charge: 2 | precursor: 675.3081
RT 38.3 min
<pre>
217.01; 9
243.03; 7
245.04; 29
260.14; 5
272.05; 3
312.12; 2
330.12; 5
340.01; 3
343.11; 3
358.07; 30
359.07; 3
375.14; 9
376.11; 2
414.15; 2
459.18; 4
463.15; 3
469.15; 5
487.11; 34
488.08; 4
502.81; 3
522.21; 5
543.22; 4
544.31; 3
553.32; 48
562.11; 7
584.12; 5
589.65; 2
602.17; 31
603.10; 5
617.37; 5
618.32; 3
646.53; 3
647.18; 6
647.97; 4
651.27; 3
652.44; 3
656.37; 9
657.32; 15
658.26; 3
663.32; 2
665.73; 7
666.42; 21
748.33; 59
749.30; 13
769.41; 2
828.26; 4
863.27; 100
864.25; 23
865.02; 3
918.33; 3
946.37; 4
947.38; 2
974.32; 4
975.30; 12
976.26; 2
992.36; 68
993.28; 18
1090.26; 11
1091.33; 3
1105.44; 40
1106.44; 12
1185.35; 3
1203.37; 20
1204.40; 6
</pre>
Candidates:
1. DELEDPEFDIK, secure
Mods: none; Precursor mass error: -1.3 ppm; Bonds covered: 9 of 10; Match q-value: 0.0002; Observed mass: 1348.602 Da; Residues the ladder does not order: D1-E2
Assigned peaks: 260.14 y2, 375.14 y3, 522.21 y4, 651.27 y5, 748.33 y6, 863.27 y7, 992.36 y8, 1105.44 y9, 553.32 y9(2+), 245.04 b2, 358.07 b3, 487.11 b4, 602.17 b5, 828.26 b7, 975.30 b8, 1090.26 b9, 1203.37 b10, 243.03 y2-NH3, 974.32 y8-H2O, 340.01 b3-H2O, 469.15 b4-H2O, 584.12 b5-H2O, 1185.35 b10-H2O, 217.01 a2, 330.12 a3, 459.18 a4, 666.42 parent-H2O(2+), 359.07 b3 M+1, 376.11 y3 M+1, 488.08 b4 M+1, 603.10 b5 M+1, 749.30 y6 M+1, 864.25 y7 M+1, 976.26 b8 M+1, 993.28 y8 M+1, 1091.33 b9 M+1, 1106.44 y9 M+1, 1204.40 b10 M+1

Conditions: Sample conditions: run type: standard; material: synthetic tryptic peptide pool. Fragmentation: CID; instrument: Orbitrap Fusion ETD. The fragment scans are low resolution (about ±0.5 m/z). Sample: chemically synthesised peptides.